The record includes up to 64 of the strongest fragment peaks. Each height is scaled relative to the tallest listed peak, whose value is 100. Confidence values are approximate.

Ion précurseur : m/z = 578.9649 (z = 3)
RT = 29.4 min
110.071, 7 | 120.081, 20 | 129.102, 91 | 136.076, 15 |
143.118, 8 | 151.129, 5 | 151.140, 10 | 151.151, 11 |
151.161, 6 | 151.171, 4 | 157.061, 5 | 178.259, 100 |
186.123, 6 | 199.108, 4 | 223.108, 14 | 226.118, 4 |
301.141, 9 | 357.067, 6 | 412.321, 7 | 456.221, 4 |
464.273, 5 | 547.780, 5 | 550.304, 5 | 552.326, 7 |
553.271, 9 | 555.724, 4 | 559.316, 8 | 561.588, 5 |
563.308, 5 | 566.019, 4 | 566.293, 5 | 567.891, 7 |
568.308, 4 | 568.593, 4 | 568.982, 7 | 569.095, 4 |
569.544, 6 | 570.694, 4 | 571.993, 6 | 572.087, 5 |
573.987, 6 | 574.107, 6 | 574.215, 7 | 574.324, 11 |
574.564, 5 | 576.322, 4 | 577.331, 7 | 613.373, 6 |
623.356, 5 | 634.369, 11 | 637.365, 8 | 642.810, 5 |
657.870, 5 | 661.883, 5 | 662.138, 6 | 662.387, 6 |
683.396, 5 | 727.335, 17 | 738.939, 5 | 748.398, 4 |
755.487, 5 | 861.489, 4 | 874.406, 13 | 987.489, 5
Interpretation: KSKEFQLFSSPHGKD
Assignment confidence: very likely, 90%
Calculated mass: 1733.8737 Da | Precursor error: -0.5 ppm | Cleavages seen: 5 of 14 | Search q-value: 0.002 | From protein: Serotransferrin (TF, P02787) | Position in protein: 297-311 | Taxon: Homo sapiens | Residues whose order the peaks leave open: K1-Q6, H12-D15
Peak identities: 110.071: imm(H); 120.081: imm(F); 199.108: b2-NH3; 456.221: y4; 553.271: y5; 727.335: y7; 748.398: b6; 861.489: b7; 874.406: y8; 987.489: y9

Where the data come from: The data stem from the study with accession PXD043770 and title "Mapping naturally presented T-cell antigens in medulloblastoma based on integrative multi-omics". Species: Homo sapiens. Tissue lysed in CHAPS buffer; HLA-I (W6/32) and HLA-II (Tü39/L243) immunoaffinity purification, TFA elution, ultrafiltration; some ZipTip C18 desalted, others direct injection; label-free DDA on Orbitrap Fusion Lumos. Recorded for this sample: material: brain tumor tissue; clinical group: medulloblastoma; extract: HLA class II immunoprecipitation (Tü39 and L243). Enzyme: none (no digestion step). Note that the data were acquired on Orbitrap Fusion Lumos with HCD fragmentation.